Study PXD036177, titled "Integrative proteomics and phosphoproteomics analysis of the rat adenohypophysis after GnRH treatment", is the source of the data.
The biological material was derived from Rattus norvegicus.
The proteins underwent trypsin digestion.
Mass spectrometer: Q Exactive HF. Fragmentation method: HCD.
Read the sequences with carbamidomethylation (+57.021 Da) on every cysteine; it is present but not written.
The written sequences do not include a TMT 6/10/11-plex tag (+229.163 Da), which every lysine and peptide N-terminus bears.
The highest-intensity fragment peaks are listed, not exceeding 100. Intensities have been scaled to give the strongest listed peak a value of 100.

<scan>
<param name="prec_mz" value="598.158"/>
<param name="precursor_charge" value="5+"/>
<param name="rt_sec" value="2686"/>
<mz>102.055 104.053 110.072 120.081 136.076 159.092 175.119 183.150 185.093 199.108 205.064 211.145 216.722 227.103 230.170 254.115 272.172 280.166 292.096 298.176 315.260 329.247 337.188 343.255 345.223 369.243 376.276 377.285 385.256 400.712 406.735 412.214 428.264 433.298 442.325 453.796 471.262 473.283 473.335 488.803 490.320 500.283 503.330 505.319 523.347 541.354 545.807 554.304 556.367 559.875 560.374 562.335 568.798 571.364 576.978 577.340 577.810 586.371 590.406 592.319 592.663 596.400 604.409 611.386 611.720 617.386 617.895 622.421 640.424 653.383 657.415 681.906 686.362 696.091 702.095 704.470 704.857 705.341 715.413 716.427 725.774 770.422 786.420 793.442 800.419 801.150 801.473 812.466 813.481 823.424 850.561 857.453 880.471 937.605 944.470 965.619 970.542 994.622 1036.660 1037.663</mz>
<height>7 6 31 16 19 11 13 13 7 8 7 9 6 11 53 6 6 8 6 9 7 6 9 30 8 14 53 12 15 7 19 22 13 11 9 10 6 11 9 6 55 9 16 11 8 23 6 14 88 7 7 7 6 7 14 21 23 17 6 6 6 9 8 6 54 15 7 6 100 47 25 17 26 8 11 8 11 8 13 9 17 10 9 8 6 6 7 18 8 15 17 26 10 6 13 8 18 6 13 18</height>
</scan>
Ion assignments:
611.720 b(10) 3+
230.170 whole tag
577.810 y(11) 2+
406.735 y(7) 2+
136.076 immonium Y
812.466 y(7)
970.542 y(9)
586.371 y(5)
681.906 b(8) 2+
725.774 b(14) 3+
503.330 b(5) 2+
617.386 b(7) 2+
175.119 y(1)
715.413 y(6)
702.095 b(13) 3+
473.283 y(4)
453.796 b(4) 2+
345.223 y(3)
965.619 b(11) 2+
560.374 b(6) 2+ 13C
559.875 b(6) 2+
102.055 immonium E
801.150 b(16) 3+
568.798 y(11)-H2O 2+
Peptide: KYGVVLDEIKPSSAPELQAVR (prob. 0.99)
Molecular formula: C127[13C]12H231N30[15N]3O38 | Share of listed intensity explained: 26% | Observed mass: 2985.754 Da | Stretches of unproven order: K1-V4, I9-K10, A19-V20